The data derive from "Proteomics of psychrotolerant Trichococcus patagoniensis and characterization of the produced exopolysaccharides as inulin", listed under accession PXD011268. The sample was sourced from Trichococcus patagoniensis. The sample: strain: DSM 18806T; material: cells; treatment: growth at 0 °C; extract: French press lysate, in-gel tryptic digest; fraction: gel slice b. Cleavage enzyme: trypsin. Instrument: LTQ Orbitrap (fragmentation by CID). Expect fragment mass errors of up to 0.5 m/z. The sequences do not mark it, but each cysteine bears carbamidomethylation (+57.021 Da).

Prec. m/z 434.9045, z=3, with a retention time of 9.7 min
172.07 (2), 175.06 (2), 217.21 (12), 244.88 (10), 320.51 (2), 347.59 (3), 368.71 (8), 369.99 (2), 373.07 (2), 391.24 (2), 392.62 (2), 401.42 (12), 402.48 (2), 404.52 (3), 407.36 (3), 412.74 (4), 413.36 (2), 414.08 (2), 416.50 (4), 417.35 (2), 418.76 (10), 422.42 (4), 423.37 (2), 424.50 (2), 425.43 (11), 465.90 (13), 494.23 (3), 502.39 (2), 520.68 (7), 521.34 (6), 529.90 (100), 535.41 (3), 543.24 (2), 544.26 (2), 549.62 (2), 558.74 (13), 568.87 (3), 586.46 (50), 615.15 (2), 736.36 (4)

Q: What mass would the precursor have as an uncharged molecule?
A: The m/z less the proton mass (1.00728), all multiplied by 3, is 1301.692 Da.

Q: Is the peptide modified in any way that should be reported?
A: No, none.

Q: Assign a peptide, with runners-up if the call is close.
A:
1. MLQEVRENKR (confidence 99%)

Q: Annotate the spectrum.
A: a2 at 217.21, b2 at 244.88, y6++ at 401.42, y7++ at 465.90, b4 at 502.39, y8++ at 529.90, y9++ at 586.46

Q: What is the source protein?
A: ATP-dependent DNA helicase (C8U37_10698, A0A2T5IMH2), residues 339 to 348.

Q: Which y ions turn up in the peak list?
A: y6, y7, y8 and y9.

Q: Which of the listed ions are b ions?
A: b2 and b4.

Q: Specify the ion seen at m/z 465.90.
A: Peak at m/z 465.90, assigned y7++: the last 7 residues (EVRENKR), charge 2+.